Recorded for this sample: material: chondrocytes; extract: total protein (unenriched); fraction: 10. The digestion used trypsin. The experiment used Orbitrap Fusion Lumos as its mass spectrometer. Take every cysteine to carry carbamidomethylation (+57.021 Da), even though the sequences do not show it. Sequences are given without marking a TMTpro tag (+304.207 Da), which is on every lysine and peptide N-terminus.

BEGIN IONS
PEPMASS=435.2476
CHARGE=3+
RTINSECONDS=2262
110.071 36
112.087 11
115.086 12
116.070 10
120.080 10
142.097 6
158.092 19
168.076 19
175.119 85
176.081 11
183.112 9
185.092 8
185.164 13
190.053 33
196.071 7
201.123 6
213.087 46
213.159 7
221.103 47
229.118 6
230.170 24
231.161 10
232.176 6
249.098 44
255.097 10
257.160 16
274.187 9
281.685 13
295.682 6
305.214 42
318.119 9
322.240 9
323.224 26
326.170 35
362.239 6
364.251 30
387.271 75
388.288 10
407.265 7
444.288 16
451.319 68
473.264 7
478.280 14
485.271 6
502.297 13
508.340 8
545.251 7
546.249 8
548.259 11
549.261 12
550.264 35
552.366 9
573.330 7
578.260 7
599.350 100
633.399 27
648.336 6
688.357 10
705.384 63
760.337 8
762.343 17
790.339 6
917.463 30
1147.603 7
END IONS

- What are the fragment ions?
  175.119 (y(1) +R) | 274.187 (y(2) +V) | 387.271 (y(3) +L) | 502.297 (y(4) +D) | 599.350 (y(5) +P) | 231.161 (b(1)++ +R) | 295.682 (b(2)++ +E) | 705.384 (b(3) +D) | 917.463 (b(5) +PD) | 158.092 (y(1)-NH3) | 257.160 (y(2)-NH3) | 485.271 (y(4)-NH3) | 573.330 (b(2)-NH3) | 688.357 (b(3)-NH3) | 326.170 (internal PDL) | 112.087 (imm. R-NH3) | 305.214 (cleaved tag)

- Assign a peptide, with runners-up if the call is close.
  1) REDPDLVR - 0.99

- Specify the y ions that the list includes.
  y1, y2, y3, y4 and y5.

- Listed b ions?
  b1, b2, b3 and b5.